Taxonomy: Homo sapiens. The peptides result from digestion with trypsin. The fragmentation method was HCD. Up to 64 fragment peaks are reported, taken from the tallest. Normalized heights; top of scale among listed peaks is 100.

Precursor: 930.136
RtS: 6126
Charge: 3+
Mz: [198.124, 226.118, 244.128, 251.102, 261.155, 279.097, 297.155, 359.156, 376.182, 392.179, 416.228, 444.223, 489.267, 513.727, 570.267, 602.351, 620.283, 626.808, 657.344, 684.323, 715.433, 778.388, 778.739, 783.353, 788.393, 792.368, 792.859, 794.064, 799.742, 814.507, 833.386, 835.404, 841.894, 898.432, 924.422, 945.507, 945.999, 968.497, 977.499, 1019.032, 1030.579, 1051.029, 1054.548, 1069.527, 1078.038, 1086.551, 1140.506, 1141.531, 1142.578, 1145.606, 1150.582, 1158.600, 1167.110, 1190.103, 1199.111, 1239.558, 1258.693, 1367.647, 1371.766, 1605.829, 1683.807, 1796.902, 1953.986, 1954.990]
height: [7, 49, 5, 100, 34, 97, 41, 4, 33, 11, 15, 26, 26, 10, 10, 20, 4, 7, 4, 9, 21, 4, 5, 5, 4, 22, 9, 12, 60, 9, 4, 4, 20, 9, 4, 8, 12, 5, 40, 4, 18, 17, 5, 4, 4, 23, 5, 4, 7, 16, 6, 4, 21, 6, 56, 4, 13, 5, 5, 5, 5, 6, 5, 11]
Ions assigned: 261.155 = y2; 376.182 = y3; 489.267 = y4; 602.351 = y5; 715.433 = y6; 814.507 = y7; 1030.579 = y9; 1145.606 = y10; 1258.693 = y11; 1371.766 = y12; 1605.829 = y14; 1953.986 = y18; 977.499 = y18^2; 1051.029 = y19^2; 1086.551 = y20^2; 1199.111 = y22^2; 799.742 = y22^3; 279.097 = b2; 392.179 = b3; 835.404 = b7; 1150.582 = b21^2; 244.128 = y2-NH3; 359.156 = y3-NH3; 968.497 = y18-H2O^2; 1019.032 = y19-CH4SO^2; 1054.548 = y20-CH4SO^2; 1078.038 = y20-NH3^2; 1167.110 = y22-CH4SO^2; 1190.103 = y22-H2O^2; 251.102 = a2; 198.124 = internal PQ-CO; 226.118 = internal PQ; 297.155 = internal PQA; 444.223 = internal PQAF; 1954.990 = y18 M+1
Match: DYIPQAFPGGHSM(ox)ILDSEVLLIDNK (confidence 99%)
Modifications: oxidation on M13
Theoretical neutral mass: 2787.3789 Da
Cleavages seen: 16 of 24
Organism: Homo sapiens
Order not shown by the fragments: D1-Y2, P4-Q5, P8-H11, S12-M13, S17-E18, N24-K25